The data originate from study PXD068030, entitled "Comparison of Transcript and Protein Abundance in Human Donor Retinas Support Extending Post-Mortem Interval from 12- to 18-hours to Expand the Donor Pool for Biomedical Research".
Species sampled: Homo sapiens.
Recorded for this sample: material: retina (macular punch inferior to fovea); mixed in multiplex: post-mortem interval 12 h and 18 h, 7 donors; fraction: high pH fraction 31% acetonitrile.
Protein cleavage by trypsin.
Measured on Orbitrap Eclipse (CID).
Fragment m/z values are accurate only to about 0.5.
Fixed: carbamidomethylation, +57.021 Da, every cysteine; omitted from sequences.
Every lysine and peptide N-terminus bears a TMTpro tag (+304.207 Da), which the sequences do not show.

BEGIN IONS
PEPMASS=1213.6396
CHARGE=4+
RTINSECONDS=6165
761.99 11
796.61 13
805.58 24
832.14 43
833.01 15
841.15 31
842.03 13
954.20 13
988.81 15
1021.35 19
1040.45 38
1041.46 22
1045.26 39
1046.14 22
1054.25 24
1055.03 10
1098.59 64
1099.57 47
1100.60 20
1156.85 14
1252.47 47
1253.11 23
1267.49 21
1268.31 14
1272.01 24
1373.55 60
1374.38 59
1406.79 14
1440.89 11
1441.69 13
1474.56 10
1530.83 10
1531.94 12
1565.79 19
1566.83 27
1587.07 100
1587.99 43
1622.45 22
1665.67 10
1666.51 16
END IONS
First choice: IDSYQEPFTHSAPESIPDTFEDAVNILKPSTIIGVAGAGR
Reliability: strong, 90%
PTMs: only the fixed ones
Molecular formula: C205[13C]14H342N50[15N]4O69
Calculated monoisotopic mass: 4850.5264 Da
Error: +0.6 ppm
Matched intensity: 44%
Protein's organism: Homo sapiens
Order taken from the database: I1-E6, P7-H10, S11-A12, P13-E14, S15-I16, P17-D22, A23-L27, P29-V35, A36-R40
Assigned peaks: b10++ (761.99) | y9-NH3 or b11-H2O++ (796.61) | b12++ (841.15) | b14++ (954.20) | y18++ (1021.35) | b6 (1040.45) | b6 M+1 (1041.46) | b16++ (1054.25) | y12 (1098.59) | y12 M+1 (1099.57) | b28+++ (1252.47) | y22++ or b8-NH3 (1267.49) | y24++ (1373.55) | b23++ or b34+++ (1441.69) | b35+++ (1474.56) | y13 (1530.83) | y13 M+1 (1531.94) | y30++ (1665.67)